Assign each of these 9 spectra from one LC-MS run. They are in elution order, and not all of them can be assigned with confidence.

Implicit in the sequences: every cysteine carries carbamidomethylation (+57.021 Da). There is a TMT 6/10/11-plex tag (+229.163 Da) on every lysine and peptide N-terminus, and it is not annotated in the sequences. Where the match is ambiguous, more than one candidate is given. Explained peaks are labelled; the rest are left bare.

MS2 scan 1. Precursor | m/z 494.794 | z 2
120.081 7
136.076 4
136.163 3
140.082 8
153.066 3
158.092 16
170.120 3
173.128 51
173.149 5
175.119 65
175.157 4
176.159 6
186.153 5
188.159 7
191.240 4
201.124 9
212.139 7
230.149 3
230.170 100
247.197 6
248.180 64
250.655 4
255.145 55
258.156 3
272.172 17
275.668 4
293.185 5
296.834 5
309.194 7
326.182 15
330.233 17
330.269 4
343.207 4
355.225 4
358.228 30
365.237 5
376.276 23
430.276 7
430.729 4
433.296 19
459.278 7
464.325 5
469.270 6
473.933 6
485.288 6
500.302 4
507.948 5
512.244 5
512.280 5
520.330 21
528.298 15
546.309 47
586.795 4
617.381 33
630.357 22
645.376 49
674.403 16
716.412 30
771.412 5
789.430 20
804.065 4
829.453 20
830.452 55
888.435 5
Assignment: no peptide assigned

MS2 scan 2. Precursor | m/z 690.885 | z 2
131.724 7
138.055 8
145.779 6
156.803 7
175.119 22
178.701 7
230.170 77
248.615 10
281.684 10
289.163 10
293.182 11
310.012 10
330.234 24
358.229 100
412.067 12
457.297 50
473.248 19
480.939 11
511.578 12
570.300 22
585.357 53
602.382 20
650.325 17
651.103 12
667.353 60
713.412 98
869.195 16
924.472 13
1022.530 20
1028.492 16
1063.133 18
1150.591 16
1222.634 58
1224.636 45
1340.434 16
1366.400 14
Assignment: no confident match

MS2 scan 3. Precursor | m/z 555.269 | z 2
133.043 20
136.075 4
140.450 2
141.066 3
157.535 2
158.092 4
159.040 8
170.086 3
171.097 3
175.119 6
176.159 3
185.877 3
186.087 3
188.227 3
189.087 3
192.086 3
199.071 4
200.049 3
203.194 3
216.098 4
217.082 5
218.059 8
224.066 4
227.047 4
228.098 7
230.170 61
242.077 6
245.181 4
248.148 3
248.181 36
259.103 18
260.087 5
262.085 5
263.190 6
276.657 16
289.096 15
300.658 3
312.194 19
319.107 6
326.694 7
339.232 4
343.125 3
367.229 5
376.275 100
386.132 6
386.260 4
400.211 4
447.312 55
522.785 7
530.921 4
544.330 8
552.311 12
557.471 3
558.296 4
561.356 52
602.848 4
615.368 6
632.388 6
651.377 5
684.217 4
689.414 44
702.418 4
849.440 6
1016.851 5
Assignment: not identified

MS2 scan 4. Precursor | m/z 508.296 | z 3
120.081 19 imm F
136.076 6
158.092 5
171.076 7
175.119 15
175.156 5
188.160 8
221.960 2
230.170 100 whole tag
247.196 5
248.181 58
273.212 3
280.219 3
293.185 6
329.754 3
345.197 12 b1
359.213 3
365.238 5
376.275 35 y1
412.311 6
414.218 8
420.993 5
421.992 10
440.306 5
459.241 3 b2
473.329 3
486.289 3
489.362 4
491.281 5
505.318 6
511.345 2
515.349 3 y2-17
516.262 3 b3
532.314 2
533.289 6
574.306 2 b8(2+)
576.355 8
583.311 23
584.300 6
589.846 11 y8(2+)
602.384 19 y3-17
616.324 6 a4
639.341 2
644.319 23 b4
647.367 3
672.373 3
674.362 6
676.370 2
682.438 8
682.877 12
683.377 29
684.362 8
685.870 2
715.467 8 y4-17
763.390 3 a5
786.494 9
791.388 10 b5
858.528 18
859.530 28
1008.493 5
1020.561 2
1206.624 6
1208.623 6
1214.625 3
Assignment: DNGQFLSRK (80%)

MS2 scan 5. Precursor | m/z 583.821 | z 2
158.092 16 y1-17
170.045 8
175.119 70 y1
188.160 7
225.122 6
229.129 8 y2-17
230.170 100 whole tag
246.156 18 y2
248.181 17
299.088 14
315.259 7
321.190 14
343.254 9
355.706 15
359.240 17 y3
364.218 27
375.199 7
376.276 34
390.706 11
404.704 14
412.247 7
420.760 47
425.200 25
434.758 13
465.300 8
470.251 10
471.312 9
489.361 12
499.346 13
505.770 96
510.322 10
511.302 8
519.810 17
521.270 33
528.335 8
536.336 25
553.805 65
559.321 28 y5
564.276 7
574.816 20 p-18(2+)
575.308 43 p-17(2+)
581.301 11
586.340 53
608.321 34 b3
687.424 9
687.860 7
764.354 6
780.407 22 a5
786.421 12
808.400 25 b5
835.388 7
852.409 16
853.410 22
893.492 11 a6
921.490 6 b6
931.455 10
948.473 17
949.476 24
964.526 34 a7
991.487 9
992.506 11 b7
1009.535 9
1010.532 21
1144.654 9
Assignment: TYNEALAR (35%)

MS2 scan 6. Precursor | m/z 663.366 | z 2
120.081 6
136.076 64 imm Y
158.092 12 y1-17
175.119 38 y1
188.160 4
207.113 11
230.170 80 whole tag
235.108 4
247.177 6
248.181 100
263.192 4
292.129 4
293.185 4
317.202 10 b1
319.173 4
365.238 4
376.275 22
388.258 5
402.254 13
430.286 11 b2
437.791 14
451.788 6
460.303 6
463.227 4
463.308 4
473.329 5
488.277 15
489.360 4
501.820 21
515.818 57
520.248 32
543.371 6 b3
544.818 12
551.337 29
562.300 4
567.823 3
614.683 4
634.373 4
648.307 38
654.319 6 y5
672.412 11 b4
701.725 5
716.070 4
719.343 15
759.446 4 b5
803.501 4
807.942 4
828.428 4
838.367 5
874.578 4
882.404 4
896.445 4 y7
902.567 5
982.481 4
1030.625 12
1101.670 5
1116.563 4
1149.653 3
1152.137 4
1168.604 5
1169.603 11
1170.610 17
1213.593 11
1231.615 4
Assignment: SLLESTYQR (70%)

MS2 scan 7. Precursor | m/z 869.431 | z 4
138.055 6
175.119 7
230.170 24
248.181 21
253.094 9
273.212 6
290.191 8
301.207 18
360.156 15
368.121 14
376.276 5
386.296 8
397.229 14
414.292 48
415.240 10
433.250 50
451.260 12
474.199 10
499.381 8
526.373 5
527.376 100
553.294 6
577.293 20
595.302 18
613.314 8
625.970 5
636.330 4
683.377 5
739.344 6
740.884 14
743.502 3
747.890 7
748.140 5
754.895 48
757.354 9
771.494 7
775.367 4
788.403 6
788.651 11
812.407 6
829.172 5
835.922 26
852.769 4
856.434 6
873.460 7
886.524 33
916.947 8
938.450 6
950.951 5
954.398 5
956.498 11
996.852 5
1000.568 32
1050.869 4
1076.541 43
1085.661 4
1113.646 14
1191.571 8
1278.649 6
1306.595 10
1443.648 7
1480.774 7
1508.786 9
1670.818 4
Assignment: not identified

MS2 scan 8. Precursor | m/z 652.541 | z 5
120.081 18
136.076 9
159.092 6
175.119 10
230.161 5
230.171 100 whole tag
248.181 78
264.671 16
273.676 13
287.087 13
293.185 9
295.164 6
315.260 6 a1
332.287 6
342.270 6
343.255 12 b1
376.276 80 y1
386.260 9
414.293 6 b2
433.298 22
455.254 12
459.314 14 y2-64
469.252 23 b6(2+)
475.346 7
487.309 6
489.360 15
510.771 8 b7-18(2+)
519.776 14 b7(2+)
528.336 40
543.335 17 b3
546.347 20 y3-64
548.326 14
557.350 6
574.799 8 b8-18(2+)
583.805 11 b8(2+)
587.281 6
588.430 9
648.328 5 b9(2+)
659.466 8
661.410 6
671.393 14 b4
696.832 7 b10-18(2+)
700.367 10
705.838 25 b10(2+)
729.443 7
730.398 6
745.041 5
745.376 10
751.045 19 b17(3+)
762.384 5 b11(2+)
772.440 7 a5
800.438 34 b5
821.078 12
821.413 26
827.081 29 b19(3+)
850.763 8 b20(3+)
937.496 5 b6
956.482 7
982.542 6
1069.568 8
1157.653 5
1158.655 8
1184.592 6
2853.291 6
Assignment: IAEQEHTQEDLQQLRSDLDAVSM(ox)K (99%)

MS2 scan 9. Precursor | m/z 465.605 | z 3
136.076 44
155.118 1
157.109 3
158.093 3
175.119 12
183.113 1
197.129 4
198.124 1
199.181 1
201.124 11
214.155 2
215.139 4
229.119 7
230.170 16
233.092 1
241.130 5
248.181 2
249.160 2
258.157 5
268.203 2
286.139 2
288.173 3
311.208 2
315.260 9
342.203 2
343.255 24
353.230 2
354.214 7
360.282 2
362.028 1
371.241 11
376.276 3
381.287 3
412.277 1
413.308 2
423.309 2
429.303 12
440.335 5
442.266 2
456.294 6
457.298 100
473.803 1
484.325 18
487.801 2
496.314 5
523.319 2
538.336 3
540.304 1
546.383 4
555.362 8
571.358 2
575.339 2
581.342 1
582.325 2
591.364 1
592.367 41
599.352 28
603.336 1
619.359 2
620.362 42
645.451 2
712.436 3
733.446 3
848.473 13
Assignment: none found

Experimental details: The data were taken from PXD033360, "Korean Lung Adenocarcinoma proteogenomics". Species sampled: Homo sapiens. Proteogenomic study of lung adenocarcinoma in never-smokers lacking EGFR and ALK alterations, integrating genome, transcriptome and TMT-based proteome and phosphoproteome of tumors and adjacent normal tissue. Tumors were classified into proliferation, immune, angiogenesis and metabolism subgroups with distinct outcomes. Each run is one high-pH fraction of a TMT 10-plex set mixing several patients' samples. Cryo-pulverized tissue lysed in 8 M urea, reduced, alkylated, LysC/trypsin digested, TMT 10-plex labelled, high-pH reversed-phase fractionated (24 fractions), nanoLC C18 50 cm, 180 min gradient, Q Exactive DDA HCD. Experimental condition: material: lung tissue; clinical group: never-smoker lung adenocarcinoma without EGFR or ALK alteration; extract: tryptic peptides, high-pH reversed-phase fraction, global proteome; fraction: 2. Digested with trypsin. The spectra come from Q Exactive, and fragmentation was by HCD.